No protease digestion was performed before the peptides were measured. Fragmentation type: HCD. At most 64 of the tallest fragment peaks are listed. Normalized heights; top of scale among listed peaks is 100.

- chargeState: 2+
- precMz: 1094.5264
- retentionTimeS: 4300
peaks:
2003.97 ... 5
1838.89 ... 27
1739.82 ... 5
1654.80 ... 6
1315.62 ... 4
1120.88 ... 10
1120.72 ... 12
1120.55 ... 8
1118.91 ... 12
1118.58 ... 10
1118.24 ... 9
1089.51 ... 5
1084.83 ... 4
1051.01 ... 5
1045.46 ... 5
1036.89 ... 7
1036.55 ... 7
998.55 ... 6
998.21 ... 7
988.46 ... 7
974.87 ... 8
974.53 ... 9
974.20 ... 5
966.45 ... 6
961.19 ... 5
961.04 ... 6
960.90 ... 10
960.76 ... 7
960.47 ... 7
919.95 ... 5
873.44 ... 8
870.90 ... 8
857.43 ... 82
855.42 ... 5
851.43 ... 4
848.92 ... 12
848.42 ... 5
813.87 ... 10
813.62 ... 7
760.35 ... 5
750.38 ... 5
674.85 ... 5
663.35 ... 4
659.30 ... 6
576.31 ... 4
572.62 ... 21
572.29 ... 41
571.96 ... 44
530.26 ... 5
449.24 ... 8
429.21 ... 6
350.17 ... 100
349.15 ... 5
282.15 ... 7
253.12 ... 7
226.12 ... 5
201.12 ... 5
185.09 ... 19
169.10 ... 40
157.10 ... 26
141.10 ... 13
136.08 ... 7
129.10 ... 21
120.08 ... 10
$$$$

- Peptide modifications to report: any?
  Modifications to report: none.

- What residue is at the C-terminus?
  Tyrosine, i.e. Y.

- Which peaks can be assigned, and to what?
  {"y3": 350.17, "b17": 1838.89, "a2": 157.10, "b2": 185.09, "imm F": 120.08, "y4": 449.24, "b8": 873.44, "imm Y": 136.08, "b3": 282.15, "y2": 253.12, "b9": 988.46, "a9": 960.47, "b4": 429.21, "b6": 659.30, "y18": 2003.97, "y19^2": 1051.01, "b8-18": 855.42, "b17^2": 919.95, "b16": 1739.82, "b10": 1089.51, "b7": 760.35, "internal GYQ": 349.15, "b5": 530.26, "y12": 1315.62}

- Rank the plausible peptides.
  SPPFTETLDTSSKGYQVPAY (confidence 0.99)

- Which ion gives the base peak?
  What appears at m/z 350.17 is y3, namely the last 3 residues (PAY), charge 1+.

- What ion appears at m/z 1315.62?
  The annotation at m/z 1315.62 is y12, which stands for the last 12 residues (DTSSKGYQVPAY), charge 1+.

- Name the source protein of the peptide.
  Synaptogyrin-3 (Syngr3, Q8R191), residues 210 to 229.

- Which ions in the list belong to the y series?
  y2, y3, y4, y12, y18 and y19.